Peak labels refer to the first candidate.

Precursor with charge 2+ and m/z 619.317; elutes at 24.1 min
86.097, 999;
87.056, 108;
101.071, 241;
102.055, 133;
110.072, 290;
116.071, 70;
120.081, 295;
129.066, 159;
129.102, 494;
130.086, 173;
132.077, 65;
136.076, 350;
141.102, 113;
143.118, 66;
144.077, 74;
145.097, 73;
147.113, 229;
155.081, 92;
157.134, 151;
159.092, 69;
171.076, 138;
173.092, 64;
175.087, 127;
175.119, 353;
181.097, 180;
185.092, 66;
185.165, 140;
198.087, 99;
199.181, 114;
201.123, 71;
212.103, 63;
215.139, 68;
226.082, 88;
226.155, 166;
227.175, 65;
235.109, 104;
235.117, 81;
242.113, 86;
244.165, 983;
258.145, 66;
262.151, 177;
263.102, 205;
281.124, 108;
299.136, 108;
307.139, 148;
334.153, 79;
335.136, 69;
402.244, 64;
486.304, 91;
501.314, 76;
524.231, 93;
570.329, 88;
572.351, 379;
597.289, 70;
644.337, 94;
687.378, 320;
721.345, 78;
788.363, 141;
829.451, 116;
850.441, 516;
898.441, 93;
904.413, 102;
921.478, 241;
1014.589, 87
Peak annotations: 175.119 [y1 +R] | 402.244 [y3 +NI] | 501.314 [y4 +V] | 572.351 [y5 +A] | 687.378 [y6 +D] | 850.441 [y7 +Y] | 921.478 [y8 +A] | 129.066 [b2 +GA] | 198.087 [b3-H2O] | 299.136 [b4-H2O] | 101.071 [a2] | 86.097 [imm(L/I)] | 87.056 [imm(N)] | 136.076 [imm(Y)]
Ranked matches:
* GASTAYDAVNIR - 90%
Mods: none | Elemental formula: C52H84N16O19 | Monoisotopic mass: 1236.6099 Da | Measured neutral mass: 1236.619 Da

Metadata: Proteins were subjected to digestion with trypsin. Spectra from Q Exactive HF, fragmentation method HCD.